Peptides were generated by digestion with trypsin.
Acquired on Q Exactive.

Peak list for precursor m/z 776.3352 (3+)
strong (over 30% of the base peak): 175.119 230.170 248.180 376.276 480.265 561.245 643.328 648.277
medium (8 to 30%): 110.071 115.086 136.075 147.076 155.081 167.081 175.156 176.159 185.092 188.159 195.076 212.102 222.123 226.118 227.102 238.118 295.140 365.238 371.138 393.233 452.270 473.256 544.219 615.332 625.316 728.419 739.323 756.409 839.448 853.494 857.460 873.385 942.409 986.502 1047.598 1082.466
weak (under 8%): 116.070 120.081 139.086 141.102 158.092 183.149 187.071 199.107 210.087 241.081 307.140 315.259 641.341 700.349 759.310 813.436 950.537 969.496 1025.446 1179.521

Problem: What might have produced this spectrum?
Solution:
1. [TMT6plex]-YSYLTEPGM[Oxidation]S[Phospho]PQSPC[Carbamidomethyl]ER	99%

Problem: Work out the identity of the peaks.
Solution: tag ion 230.170, b2 480.265, b3 643.328, y4 561.245, y5 648.277, y1 175.119, b1 393.233, y7 873.385, b4 756.409, a3 615.332, internal-SP-H2O 167.081, b5-H2O 839.448, b6 986.502, b5 857.460, imm(Y) 136.075, y8-H3PO4 942.409, internal-PG 155.081, y4-NH3 544.219, a4 728.419, internal-EP 227.102, internal-PQ 226.118, a1 365.238, b3-H2O 625.316, a2 452.270, internal-SP 185.092, internal-EP-CO 199.107, y6-NH3 759.310, y1-NH3 158.092